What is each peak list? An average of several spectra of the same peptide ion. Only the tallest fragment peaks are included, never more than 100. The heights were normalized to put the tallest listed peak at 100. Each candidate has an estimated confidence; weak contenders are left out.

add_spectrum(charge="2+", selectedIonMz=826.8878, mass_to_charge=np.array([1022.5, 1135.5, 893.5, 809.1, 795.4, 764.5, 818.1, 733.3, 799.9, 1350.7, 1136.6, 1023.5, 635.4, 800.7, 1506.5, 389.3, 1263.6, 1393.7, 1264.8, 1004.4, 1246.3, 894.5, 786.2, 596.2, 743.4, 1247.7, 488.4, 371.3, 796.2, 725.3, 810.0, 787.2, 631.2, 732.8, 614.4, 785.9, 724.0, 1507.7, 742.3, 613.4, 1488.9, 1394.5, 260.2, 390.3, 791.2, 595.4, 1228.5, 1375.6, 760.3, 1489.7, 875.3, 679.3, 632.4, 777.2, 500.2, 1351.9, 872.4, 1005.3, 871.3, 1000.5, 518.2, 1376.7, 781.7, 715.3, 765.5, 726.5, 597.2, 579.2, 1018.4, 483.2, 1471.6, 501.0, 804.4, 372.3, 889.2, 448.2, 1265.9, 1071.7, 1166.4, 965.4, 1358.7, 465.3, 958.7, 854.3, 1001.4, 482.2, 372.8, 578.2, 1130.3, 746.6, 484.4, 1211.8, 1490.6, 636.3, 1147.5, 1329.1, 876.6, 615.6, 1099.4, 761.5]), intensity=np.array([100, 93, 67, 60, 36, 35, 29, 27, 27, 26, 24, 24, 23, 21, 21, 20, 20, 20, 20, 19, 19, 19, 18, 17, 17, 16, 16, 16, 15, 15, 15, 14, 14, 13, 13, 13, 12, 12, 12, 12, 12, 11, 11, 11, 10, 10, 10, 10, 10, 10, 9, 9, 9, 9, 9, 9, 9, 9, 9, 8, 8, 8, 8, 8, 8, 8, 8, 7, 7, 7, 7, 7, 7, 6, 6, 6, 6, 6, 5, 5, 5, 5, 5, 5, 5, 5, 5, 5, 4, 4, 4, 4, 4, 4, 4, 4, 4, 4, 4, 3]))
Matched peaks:
ion	m/z
y8	1022.5
y9	1135.5
y7	893.5
y6	764.5
prec-H2O 2+	818.1
y11	1350.7
y9 13C	1136.6
y8 13C	1023.5
y5	635.4
y3	389.3
y10	1263.6
b12	1393.7
y7 13C	894.5
b7-NH3	743.4
y4	488.4
y3-H2O	371.3
b6	631.2
b6-NH3	614.4
b7-H2O	742.3
b6-H2O	613.4
b12 13C	1394.5
y2	260.2
b12-H2O	1375.6
b7	760.3
b5-H2O	500.2
b8-NH3	872.4
b8-H2O	871.3
b9-H2O	1000.5
b5	518.2
b12-H2O 13C	1376.7
y6 13C	765.5
b9	1018.4
y5 13C	636.3
b10-H2O	1147.5
y7-NH3	876.6
b6-NH3 13C	615.6
Interpretation: TSNSQLEEEM[+15.9949]VELK, probability 0.99
Formula: C67H113N17O29S; Monoisotopic mass: 1651.7611 Da; Intensity explained: 51%; Backbone bonds with an ion: 10 of 13; Source protein: Sporulation-specific protein 15 (spo15, Q10411); Location: 364-377; Species: Schizosaccharomyces pombe; Order not shown by the fragments: T1-N3, L13-K14

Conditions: The specimen is from Schizosaccharomyces pombe. Fragmentation = CID. Fragments were measured at unit resolution, so match them within 0.5 m/z.